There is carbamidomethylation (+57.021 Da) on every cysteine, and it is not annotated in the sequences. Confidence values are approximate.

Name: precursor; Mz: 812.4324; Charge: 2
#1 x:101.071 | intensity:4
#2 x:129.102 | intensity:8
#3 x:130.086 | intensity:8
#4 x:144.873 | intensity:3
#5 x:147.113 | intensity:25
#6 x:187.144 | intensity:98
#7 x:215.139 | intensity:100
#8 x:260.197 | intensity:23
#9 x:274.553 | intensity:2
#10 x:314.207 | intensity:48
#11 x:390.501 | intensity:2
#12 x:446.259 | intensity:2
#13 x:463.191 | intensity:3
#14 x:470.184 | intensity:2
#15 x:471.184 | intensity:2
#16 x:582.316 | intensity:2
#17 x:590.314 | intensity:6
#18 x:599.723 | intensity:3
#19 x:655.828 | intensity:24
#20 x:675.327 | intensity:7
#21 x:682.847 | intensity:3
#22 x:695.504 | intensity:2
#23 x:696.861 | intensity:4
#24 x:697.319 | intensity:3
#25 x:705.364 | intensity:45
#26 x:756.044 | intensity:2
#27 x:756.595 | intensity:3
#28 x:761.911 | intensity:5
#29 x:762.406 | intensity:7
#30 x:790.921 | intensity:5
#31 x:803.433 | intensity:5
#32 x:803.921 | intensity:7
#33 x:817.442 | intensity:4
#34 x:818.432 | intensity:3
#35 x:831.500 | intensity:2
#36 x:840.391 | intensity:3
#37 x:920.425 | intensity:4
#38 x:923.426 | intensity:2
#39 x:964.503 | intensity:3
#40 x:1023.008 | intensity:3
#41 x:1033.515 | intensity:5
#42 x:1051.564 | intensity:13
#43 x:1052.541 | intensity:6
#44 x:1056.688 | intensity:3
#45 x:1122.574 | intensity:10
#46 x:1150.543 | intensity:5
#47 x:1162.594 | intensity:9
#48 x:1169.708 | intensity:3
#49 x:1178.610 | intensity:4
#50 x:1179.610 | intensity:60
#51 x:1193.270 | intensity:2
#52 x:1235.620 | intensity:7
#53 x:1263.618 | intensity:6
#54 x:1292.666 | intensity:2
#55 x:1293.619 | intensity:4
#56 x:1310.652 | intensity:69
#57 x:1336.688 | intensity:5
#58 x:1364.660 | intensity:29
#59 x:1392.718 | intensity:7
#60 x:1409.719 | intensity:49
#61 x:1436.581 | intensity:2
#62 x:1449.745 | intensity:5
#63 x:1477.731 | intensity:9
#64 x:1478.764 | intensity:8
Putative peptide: TIVMGASFRNTGEIK
How sure: 99%
Also possible: nothing close
Elemental formula: C70H118N20O22S
Monoisotopic mass: 1622.8450 Da
Precursor mass error: +3.2 ppm
Matched intensity: 82%
Backbone bonds with an ion: 10 of 14
Protein: Transaldolase (TALDO1, P37837)
Observed mass: 1622.850 Da
Assignments: 129.102 -> y1-18; 130.086 -> y1-17; 147.113 -> y1; 187.144 -> a2; 215.139 -> b2; 260.197 -> y2; 314.207 -> b3; 446.259 -> y4; 590.314 -> y11^2+; 655.828 -> y12^2+; 705.364 -> y13^2+; 761.911 -> y14^2+; 803.433 -> parent-18^2+; 803.921 -> parent-17^2+; 817.442 -> y7; 1051.564 -> y9; 1162.594 -> y11-17; 1178.610 -> b11; 1179.610 -> y11; 1235.620 -> b12; 1293.619 -> y12-17; 1310.652 -> y12; 1364.660 -> b13; 1409.719 -> y13; 1449.745 -> a14; 1477.731 -> b14

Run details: In terms of species, the sample is from Homo sapiens. Enzyme: trypsin. Dissociation method: HCD.